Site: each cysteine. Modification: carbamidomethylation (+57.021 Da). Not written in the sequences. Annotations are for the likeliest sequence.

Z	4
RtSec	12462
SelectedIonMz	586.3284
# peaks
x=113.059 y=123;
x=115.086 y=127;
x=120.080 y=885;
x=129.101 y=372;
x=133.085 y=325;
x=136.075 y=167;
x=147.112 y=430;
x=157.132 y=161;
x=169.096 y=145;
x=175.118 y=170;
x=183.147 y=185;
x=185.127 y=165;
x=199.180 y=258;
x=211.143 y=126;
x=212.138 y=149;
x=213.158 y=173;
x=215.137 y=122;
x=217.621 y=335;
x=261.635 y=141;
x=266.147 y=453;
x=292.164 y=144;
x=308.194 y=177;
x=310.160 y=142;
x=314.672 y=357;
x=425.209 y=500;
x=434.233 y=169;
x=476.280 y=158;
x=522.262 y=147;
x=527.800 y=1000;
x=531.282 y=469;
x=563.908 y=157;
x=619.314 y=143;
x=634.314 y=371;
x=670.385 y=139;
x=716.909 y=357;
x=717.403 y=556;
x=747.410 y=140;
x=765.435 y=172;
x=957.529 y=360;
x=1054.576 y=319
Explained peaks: 527.800 y(9) 2+ | 425.209 b(6) | 266.147 int. APP | 147.112 y(1) | 129.101 y(1)-H2O | 634.314 y(5) | 957.529 y(8) | 716.909 y(13) 2+ | 1054.576 y(9) | 308.194 int. PPL | 765.435 y(14) 2+ | 434.233 int. PAAPP | 476.280 int. PPPLA | 522.262 b(7) | 292.164 int. PPP | 619.314 b(8) | 747.410 y(6)
Suggested sequence: GGAPAAPPPPPPPLAPPLIMENLK
Posterior probability: 90%
PTMs: none; Chemical formula: C110H176N26O28S; Theoretical neutral mass: 2341.2868 Da; Precursor error: -1.0 ppm; Explained intensity: 49%; Residues whose order the peaks leave open: G1-A6, P12-A15, P17-L18, M20-L23

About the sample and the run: The sample under study is from Homo sapiens. Recorded for this sample: material: colorectal tissue, microdissected cells (FFPE); clinical group: adenoma. The protease here was trypsin. Peptides were fragmented with HCD.